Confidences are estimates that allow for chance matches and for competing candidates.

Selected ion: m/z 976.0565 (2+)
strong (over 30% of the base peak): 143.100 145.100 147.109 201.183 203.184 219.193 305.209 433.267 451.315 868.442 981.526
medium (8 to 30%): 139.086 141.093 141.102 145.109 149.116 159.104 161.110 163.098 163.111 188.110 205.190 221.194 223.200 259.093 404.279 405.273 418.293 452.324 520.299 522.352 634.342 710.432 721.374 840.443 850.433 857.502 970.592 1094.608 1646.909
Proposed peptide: (itraq8)-QSGGSFIIFSTAK(itraq8) 99%
PTMs: an iTRAQ 8-plex tag on the N-terminus and an iTRAQ 8-plex tag on K13
Monoisotopic mass: 1950.1036 Da
Precursor mass error: -2.6 ppm
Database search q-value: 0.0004
Protein match: Curli production assembly/transport component (MAE_13660, B0JU00)
Organism: Microcystis aeruginosa
Neutral mass: 1950.098 Da
Peaks accounted for:
305.209  tag ion
405.273  a1
433.267  b1
451.315  y1
520.299  b2
522.352  y2
634.342  b4
710.432  y4
721.374  b5
840.443  a6
850.433  b6-H2O
857.502  y5
868.442  b6
981.526  b7
1094.608  b8

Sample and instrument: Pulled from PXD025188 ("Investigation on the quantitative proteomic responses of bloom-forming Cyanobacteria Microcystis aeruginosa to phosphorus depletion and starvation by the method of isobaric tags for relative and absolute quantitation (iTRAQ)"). Sample source (organism): Microcystis aeruginosa. Sample conditions: strain: FACHB-905; material: cells; medium: BG-11 with varied phosphorus; time: 7 days; mixed conditions: phosphorus 5.4 mg/L (2 replicates), 0.054 mg/L (3 replicates), 0 mg/L (3 replicates); fraction: SCX fraction 5. Proteolysis was carried out with trypsin. Measured on Q Exactive HF (HCD).